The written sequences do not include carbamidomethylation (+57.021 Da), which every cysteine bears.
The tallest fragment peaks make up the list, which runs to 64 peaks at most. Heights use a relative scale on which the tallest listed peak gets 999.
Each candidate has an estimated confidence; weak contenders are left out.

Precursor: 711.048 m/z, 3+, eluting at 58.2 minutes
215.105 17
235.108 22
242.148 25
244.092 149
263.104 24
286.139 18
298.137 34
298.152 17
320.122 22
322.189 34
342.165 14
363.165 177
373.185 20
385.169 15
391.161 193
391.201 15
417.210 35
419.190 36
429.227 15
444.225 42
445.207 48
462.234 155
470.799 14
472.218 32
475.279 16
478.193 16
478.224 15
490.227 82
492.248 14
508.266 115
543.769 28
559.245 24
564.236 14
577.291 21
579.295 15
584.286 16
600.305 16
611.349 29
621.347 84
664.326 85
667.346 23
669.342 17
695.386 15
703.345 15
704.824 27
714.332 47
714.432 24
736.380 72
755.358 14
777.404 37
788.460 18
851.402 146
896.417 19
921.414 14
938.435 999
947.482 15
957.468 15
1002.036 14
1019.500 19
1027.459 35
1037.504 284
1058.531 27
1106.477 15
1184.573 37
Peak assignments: 444.225 -> y8-H2O^2, 577.291 -> y5, 611.349 -> b6, 664.326 -> y6, 777.404 -> y7, 1019.500 -> y9
First choice: LANALQVLTTSNQLSSSLDR (90%)
Monoisotopic mass: 2130.1281 Da
Intensity explained: 6%
Bonds covered: 5 of 19
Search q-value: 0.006
Measured neutral mass: 2130.122 Da

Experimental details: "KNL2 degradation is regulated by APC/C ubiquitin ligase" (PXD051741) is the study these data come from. Sample from Arabidopsis thaliana. The study asks how the kinetochore protein KNL2 is degraded in Arabidopsis and tests the role of the APC/C ubiquitin ligase. Tagged KNL2 was affinity-purified from Arabidopsis suspension cells, and the co-purified proteins were identified by gel-based LC-MS/MS to find interaction partners, including ubiquitin-pathway proteins. Conditions of this sample: extract: IgG bead affinity purification, in-gel tryptic digest. Protein cleavage by trypsin. Recorded on maXis.